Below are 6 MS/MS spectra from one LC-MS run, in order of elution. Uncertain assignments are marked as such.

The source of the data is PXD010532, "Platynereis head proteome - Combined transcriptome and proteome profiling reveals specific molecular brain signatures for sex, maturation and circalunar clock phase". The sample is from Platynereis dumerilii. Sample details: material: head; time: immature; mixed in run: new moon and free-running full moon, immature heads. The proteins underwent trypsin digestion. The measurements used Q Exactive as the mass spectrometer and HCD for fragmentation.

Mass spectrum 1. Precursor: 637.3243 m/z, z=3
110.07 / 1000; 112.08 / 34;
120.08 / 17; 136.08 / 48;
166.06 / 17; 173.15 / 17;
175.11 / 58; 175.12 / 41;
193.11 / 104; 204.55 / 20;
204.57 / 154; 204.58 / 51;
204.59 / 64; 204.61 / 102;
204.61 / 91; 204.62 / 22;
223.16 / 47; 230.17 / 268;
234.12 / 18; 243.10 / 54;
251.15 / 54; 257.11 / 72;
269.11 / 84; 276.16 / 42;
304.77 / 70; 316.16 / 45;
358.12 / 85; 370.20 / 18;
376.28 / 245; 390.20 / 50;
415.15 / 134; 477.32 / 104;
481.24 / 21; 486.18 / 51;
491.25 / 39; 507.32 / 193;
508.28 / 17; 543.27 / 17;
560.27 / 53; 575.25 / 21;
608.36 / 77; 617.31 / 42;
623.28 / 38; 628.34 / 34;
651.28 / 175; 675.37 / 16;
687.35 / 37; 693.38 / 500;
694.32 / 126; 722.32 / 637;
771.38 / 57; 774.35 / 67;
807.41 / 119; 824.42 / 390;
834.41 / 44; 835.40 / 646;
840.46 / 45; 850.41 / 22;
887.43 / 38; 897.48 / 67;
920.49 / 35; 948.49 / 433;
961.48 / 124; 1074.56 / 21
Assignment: [TMT6plex]-C[Carbamidomethyl]TC[Carbamidomethyl]AILHMGEMK[TMT6plex] picked at isotope +1
Match probability: 0.99
Residues whose order the peaks leave open: G9-E10
Peak labels: 110.07 Imm-H; 223.16 internal LH-CO; 230.17 cleaved tag; 251.15 internal LH; 269.11 internal HM; 376.28 y1; 390.20 b1; 481.24 y6^2; 491.25 b2; 507.32 y2; 543.27 b7^2; 623.28 a3; 651.28 b3; 675.37 y4-H2O; 693.38 y4; 694.32 a4; 722.32 b4; 807.41 a5; 824.42 y5; 835.40 b5; 920.49 a6; 948.49 b6; 961.48 y6; 1074.56 y7

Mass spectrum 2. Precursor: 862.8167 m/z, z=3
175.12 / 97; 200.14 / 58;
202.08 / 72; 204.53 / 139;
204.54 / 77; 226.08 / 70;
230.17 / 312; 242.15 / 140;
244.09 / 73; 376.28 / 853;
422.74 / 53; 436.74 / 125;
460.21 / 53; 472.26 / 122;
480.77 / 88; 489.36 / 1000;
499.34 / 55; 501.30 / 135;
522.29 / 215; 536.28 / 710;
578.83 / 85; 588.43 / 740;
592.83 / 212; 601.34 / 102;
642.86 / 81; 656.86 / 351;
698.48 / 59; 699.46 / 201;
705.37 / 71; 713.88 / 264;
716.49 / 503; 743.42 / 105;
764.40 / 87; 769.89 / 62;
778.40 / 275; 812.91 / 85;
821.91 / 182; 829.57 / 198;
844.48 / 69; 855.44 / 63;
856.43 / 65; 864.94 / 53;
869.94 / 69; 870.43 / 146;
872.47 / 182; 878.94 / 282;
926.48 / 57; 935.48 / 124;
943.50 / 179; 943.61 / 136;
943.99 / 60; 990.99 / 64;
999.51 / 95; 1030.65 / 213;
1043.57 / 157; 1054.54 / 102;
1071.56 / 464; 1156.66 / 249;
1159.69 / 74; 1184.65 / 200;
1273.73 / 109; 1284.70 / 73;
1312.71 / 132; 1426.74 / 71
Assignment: [TMT6plex]-RDLEEAQIQNESNLQVIK[TMT6plex] picked at isotope +1
Match probability: 0.99
Residues whose order the peaks leave open: R1-D2, L3-E4
Peak labels: 202.08 internal SN; 226.08 internal NE-H2O; 230.17 cleaved tag; 242.15 b2-H2O^2; 244.09 internal NE; 376.28 y1; 436.74 b5^2; 472.26 b6^2; 489.36 y2; 501.30 b2; 536.28 b7^2; 588.43 y3; 592.83 b8^2; 656.86 b9^2; 698.48 y4-H2O; 699.46 y4-NH3; 705.37 b10-NH3^2; 713.88 b10^2; 716.49 y4; 743.42 b4; 769.89 b11-NH3^2; 778.40 b11^2; 812.91 b12-H2O^2; 821.91 b12^2; 829.57 y5; 855.44 b5-NH3; 869.94 b13-H2O^2; 870.43 b13-NH3^2; 872.47 b5; 878.94 b13^2; 926.48 b6-NH3; 935.48 b14^2; 943.50 b6; 943.61 y6; 990.99 b15-NH3^2; 999.51 b15^2; 1030.65 y7; 1043.57 a7; 1054.54 b7-NH3; 1071.56 b7; 1156.66 a8; 1159.69 y8; 1184.65 b8; 1273.73 y9; 1284.70 a9; 1312.71 b9; 1426.74 b10

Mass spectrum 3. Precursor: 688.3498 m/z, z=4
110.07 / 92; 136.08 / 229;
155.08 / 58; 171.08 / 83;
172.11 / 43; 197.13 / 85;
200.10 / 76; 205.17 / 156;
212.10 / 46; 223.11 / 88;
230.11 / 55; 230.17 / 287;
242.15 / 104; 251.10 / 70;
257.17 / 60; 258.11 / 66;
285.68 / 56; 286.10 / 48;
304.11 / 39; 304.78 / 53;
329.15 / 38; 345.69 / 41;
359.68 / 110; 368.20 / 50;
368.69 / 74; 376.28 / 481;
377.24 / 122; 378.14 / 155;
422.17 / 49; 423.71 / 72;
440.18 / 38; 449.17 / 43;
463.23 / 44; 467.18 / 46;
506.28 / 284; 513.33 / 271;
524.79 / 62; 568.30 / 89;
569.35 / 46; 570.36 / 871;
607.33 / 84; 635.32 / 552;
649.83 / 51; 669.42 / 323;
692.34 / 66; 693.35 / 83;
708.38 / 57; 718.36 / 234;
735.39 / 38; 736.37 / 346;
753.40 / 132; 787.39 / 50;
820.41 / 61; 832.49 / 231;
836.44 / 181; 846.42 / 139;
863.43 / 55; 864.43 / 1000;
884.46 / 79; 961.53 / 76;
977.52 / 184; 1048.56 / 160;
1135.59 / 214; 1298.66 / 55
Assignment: [TMT6plex]-FEETQIQASTSYSSEYVGHK[TMT6plex] picked at isotope +1
Match probability: 0.99
Residues whose order the peaks leave open: Q7-A8, S9-T10
Peak labels: 110.07 Imm-H; 136.08 Imm-Y; 172.11 internal QA-CO; 200.10 internal QA; 212.10 internal TQ-H2O; 223.11 internal SY-CO; 230.11 internal TQ; 230.17 cleaved tag; 242.15 internal QI; 251.10 internal SY; 257.17 y2^2; 285.68 y3^2; 286.10 internal SSE-H2O; 304.11 internal SSE; 376.28 y1; 377.24 b1; 467.18 internal YSSE; 506.28 b2; 513.33 y2; 524.79 y7^2; 568.30 y8^2; 570.36 y3; 607.33 a3; 635.32 b3; 649.83 y9^2; 669.42 y4; 693.35 y10^2; 708.38 a4; 718.36 b4-H2O; 736.37 b4; 787.39 y12^2; 832.49 y5; 836.44 a5; 846.42 b5-H2O; 864.43 b5; 961.53 y6; 977.52 b6; 1048.56 y7; 1135.59 y8; 1298.66 y9

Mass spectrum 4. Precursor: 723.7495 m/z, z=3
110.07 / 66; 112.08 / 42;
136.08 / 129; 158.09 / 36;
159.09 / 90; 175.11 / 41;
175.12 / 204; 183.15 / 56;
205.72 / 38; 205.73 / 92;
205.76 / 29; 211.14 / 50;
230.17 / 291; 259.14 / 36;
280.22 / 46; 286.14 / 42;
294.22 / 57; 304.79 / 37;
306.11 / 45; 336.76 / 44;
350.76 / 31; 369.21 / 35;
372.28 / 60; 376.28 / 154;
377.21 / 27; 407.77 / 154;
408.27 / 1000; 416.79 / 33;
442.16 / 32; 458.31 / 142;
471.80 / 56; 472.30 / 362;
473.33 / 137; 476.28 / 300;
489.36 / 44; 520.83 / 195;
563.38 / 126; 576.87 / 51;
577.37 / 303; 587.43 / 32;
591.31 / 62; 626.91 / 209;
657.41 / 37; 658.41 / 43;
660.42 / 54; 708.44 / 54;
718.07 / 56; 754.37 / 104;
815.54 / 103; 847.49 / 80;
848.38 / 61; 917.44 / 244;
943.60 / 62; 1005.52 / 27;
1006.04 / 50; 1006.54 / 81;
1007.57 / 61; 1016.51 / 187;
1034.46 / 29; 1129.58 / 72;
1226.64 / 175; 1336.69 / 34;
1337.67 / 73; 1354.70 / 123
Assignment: none found

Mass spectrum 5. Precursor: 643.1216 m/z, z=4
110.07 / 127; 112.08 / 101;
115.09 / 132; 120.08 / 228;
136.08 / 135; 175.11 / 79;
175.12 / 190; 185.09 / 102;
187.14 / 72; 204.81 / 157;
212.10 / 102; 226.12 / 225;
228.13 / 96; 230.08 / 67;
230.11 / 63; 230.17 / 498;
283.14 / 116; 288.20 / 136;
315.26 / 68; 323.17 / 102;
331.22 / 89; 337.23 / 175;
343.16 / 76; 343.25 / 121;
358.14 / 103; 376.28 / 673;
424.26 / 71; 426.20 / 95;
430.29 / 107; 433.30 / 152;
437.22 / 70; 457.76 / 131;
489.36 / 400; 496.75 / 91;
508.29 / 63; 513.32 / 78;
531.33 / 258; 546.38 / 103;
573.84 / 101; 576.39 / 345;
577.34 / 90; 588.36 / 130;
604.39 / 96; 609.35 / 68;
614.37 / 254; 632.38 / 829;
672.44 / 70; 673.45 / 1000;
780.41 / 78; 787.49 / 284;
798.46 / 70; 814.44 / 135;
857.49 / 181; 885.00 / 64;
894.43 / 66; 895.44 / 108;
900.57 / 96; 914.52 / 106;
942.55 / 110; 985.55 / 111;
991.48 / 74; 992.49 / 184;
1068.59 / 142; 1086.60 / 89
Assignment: [TMT6plex]-TVTTPQGATIQN[Deamidated]GGIINPSLK[TMT6plex]
Match probability: 0.85
Runners-up: something unlisted, 0.15
Residues whose order the peaks leave open: P5-Q6, I10-I15
Peak labels: 185.09 internal PS; 212.10 internal NP; 226.12 internal PQ; 228.13 internal IN; 230.08 internal N[Deamidated]GG; 230.11 internal GAT; 230.17 cleaved tag; 283.14 internal PQG; 331.22 b1; 337.23 y4^2; 343.16 internal N[Deamidated]GGI; 358.14 internal QN[Deamidated]GG; 376.28 y1; 430.29 b2; 489.36 y2; 513.32 b3-H2O; 531.33 b3; 576.39 y3; 604.39 a4; 614.37 b4-H2O; 632.38 b4; 673.45 y4; 787.49 y5; 857.49 b6; 900.57 y6; 914.52 b7; 985.55 b8; 1068.59 b9-H2O; 1086.60 b9

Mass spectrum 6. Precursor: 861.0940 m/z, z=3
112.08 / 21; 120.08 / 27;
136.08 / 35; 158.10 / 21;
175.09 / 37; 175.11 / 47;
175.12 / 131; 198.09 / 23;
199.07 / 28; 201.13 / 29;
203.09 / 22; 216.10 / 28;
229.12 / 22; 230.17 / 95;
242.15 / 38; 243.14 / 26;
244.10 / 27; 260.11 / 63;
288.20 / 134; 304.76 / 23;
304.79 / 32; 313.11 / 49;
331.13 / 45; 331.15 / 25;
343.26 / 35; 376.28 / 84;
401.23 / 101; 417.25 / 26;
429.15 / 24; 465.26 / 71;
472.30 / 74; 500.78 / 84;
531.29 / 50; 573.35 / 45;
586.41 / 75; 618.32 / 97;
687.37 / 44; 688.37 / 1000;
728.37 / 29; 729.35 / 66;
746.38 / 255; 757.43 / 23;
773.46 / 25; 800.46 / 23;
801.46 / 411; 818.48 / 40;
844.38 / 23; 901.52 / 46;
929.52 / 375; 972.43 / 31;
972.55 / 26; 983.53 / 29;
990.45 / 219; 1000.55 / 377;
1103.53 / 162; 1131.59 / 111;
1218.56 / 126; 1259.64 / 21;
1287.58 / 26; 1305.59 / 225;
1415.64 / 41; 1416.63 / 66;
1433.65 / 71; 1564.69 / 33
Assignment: [TMT6plex]-LETDIQAM[Oxidation]QSDLEDQSNELR picked at isotope +1
Match probability: 0.90
Residues whose order the peaks leave open: E13-D14
Peak labels: 158.10 y1-NH3; 175.12 y1; 288.20 y2; 313.11 internal QSD-H2O; 331.13 internal QSD; 343.26 b1; 417.25 y3; 472.30 b2; 531.29 y4; 573.35 b3; 618.32 y5; 688.37 b4; 728.37 y6-H2O; 729.35 y6-NH3; 746.38 y6; 773.46 a5; 801.46 b5; 844.38 y7-NH3; 901.52 a6; 929.52 b6; 972.43 y8-H2O; 972.55 a7; 983.53 b7-NH3; 990.45 y8; 1000.55 b7; 1103.53 y9; 1218.56 y10; 1287.58 y11-H2O; 1305.59 y11; 1415.64 y12-H2O; 1416.63 y12-NH3; 1433.65 y12